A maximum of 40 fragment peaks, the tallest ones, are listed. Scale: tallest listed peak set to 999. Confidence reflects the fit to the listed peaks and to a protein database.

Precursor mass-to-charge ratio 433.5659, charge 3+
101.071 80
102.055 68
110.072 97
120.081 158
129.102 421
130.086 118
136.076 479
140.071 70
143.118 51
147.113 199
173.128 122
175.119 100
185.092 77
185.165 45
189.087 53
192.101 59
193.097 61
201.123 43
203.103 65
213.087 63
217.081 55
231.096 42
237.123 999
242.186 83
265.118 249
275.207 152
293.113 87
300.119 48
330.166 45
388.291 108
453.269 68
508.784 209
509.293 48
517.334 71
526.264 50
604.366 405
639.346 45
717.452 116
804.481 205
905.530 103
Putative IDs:
1. TYETSLSEIKK, confident
PTMs: none
Theoretical neutral mass: 1297.6765 Da
Precursor mass error: -0.5 ppm
Bonds covered: 9 of 10
Protein's organism: Mus musculus
Stretches of unproven order: T1-Y2
Assigned peaks: y1 147.113; y2 275.207; y3 388.291; y4 517.334; y5 604.366; y6 717.452; y7 804.481; y8 905.530; y8 2+ 453.269; b2 265.118; y1-H2O 129.102; y1-NH3 130.086; y9-H2O 2+ 508.784; a2 237.123; internal SL-CO 173.128; internal TS 189.087; internal SL 201.123; internal ET-CO 203.103; internal ET-H2O 213.087; internal SE 217.081; internal ET 231.096; internal IK 242.186; internal YE 293.113; internal LSE 330.166; immonium E 102.055; immonium Y 136.076

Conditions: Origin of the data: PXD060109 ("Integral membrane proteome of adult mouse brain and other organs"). Species: Mus musculus. Sample conditions: genotype: wild type; material: intestine; extract: integral membrane fraction (carbonate-extracted); time: adult. The protease used was trypsin.